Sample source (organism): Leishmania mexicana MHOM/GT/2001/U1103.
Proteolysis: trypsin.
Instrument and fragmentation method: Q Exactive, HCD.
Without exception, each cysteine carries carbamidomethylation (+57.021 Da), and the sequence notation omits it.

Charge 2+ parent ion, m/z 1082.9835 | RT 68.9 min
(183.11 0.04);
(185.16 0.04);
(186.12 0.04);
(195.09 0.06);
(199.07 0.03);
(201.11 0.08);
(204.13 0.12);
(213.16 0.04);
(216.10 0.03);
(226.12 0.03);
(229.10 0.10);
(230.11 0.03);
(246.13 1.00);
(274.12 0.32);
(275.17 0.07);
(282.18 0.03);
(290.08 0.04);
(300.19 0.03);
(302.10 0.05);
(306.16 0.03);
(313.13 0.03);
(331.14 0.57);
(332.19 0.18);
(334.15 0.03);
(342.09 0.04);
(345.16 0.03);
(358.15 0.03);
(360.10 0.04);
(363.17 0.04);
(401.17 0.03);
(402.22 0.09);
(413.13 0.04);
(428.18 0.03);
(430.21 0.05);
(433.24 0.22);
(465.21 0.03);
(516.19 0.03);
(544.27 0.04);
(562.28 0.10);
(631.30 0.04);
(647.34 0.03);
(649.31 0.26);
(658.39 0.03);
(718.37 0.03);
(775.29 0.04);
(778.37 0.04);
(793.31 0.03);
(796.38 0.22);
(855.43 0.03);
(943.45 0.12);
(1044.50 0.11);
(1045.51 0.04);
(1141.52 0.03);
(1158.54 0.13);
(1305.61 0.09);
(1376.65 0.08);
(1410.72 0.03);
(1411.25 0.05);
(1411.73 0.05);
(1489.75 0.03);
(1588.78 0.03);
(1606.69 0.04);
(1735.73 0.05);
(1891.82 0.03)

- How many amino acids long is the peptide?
  Number of residues: 20.

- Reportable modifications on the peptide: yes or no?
  None.

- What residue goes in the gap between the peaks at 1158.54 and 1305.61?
  The separation is 147.07, consistent with phenylalanine (F) at residue mass 147.07.

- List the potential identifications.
  CIGVEDDAFNTFFSETGAGK
Probability correct: 99%

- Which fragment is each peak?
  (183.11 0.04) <none>;
(185.16 0.04) <none>;
(186.12 0.04) <y(2)-18>;
(195.09 0.06) <none>;
(199.07 0.03) <none>;
(201.11 0.08) <none>;
(204.13 0.12) <y(2)>;
(213.16 0.04) <none>;
(216.10 0.03) <int(NT)>;
(226.12 0.03) <none>;
(229.10 0.10) <none>;
(230.11 0.03) <int(TGA)>;
(246.13 1.00) <a(2)>;
(274.12 0.32) <b(2)>;
(275.17 0.07) <y(3)>;
(282.18 0.03) <none>;
(290.08 0.04) <none>;
(300.19 0.03) <none>;
(302.10 0.05) <int(DDA)>;
(306.16 0.03) <none>;
(313.13 0.03) <b(3)-18>;
(331.14 0.57) <b(3)>;
(332.19 0.18) <y(4)>;
(334.15 0.03) <none>;
(342.09 0.04) <int(EDD-18)>;
(345.16 0.03) <int(FNT-18)>;
(358.15 0.03) <none>;
(360.10 0.04) <int(EDD)>;
(363.17 0.04) <int(FNT)>;
(401.17 0.03) <int(GVED)>;
(402.22 0.09) <a(4)>;
(413.13 0.04) <none>;
(428.18 0.03) <none>;
(430.21 0.05) <b(4)>;
(433.24 0.22) <y(5)>;
(465.21 0.03) <none>;
(516.19 0.03) <none>;
(544.27 0.04) <y(6)-18>;
(562.28 0.10) <y(6)>;
(631.30 0.04) <y(7)-18>;
(647.34 0.03) <none>;
(649.31 0.26) <y(7)>;
(658.39 0.03) <none>;
(718.37 0.03) <none>;
(775.29 0.04) <none>;
(778.37 0.04) <y(8)-18>;
(793.31 0.03) <none>;
(796.38 0.22) <y(8)>;
(855.43 0.03) <none>;
(943.45 0.12) <y(9)>;
(1044.50 0.11) <y(10)>;
(1045.51 0.04) <none>;
(1141.52 0.03) <y(11)-17>;
(1158.54 0.13) <y(11)>;
(1305.61 0.09) <y(12)>;
(1376.65 0.08) <y(13)>;
(1410.72 0.03) <none>;
(1411.25 0.05) <none>;
(1411.73 0.05) <none>;
(1489.75 0.03) <none>;
(1588.78 0.03) <none>;
(1606.69 0.04) <y(15)>;
(1735.73 0.05) <y(16)>;
(1891.82 0.03) <y(18)>

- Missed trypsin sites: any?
  There are none.

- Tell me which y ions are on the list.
  y2, y3, y4, y5, y6, y7, y8, y9, y10, y11, y12, y13, y15, y16 and y18.

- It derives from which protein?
  Tubulin alpha chain (LMXM_13_0280, E9AP62), residues 138 to 157 (other genes whose proteins hold it: 1).